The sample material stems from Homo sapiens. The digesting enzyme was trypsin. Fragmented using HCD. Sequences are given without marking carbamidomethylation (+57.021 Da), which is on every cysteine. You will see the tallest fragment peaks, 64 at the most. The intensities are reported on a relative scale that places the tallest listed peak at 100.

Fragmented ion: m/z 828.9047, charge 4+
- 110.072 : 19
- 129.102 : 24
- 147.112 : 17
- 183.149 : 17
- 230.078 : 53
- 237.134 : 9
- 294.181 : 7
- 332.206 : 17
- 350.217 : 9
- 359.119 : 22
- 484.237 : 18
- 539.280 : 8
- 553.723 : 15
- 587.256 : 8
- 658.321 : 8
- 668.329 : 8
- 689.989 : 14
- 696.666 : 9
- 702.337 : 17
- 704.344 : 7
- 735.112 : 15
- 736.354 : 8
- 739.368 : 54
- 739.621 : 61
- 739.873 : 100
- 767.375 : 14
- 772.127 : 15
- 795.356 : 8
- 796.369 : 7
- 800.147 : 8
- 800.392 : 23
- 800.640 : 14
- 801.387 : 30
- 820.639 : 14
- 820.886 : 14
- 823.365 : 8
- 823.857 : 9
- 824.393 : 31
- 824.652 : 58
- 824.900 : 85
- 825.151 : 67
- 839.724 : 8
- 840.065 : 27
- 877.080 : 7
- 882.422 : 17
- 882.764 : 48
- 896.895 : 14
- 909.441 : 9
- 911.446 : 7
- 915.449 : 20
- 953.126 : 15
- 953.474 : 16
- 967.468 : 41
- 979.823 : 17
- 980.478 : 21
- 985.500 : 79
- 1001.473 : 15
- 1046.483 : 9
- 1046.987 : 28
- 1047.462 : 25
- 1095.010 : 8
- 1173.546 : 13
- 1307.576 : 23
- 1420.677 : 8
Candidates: {"DNEPIVKN(+0.98)GRPPTSHSMHSFLHQYTGSFK": 0.85}
Elemental formula: C146H218N42O45S
Calculated mass: 3311.5782 Da
Precursor error: +3.5 ppm
Share of listed intensity explained: 66%
Cleavages seen: 14 of 28
Source protein: Cyclin-dependent kinase 17 (CDK17, Q00537)
Location: 38-66
Organism: Homo sapiens
Stretches of unproven order: P4-I5, G9-R10, P12-L21, H22-Q23, T25-S27
Peak annotations:
- 110.072 : 19 = imm(H)
- 129.102 : 24 = y1-H2O
- 147.112 : 17 = y1
- 183.149 : 17 = ?
- 230.078 : 53 = b2
- 237.134 : 9 = ?
- 294.181 : 7 = y2
- 332.206 : 17 = ?
- 350.217 : 9 = ?
- 359.119 : 22 = b3
- 484.237 : 18 = y8^2
- 539.280 : 8 = y5
- 553.723 : 15 = ?
- 587.256 : 8 = ?
- 658.321 : 8 = ?
- 668.329 : 8 = b6
- 689.989 : 14 = ?
- 696.666 : 9 = ?
- 702.337 : 17 = y6
- 704.344 : 7 = ?
- 735.112 : 15 = ?
- 736.354 : 8 = ?
- 739.368 : 54 = y26^4
- 739.621 : 61 = y26^4 13C
- 739.873 : 100 = y26^4 13C2
- 767.375 : 14 = ?
- 772.127 : 15 = ?
- 795.356 : 8 = ?
- 796.369 : 7 = ?
- 800.147 : 8 = y28^4
- 800.392 : 23 = y28^4 13C
- 800.640 : 14 = y28^4 13C2
- 801.387 : 30 = y21^3
- 820.639 : 14 = ?
- 820.886 : 14 = ?
- 823.365 : 8 = ?
- 823.857 : 9 = ?
- 824.393 : 31 = parent-H2O^4
- 824.652 : 58 = parent-NH3^4
- 824.900 : 85 = parent-NH3^4 13C
- 825.151 : 67 = parent-NH3^4 13C2
- 839.724 : 8 = y22^3
- 840.065 : 27 = ?
- 877.080 : 7 = ?
- 882.422 : 17 = y23^3
- 882.764 : 48 = ?
- 896.895 : 14 = ?
- 909.441 : 9 = ?
- 911.446 : 7 = b8
- 915.449 : 20 = y24^3
- 953.126 : 15 = ?
- 953.474 : 16 = ?
- 967.468 : 41 = y8
- 979.823 : 17 = ?
- 980.478 : 21 = ?
- 985.500 : 79 = y26^3
- 1001.473 : 15 = ?
- 1046.483 : 9 = y18^2
- 1046.987 : 28 = ?
- 1047.462 : 25 = ?
- 1095.010 : 8 = y19^2
- 1173.546 : 13 = b21^2
- 1307.576 : 23 = ?
- 1420.677 : 8 = y25-NH3^2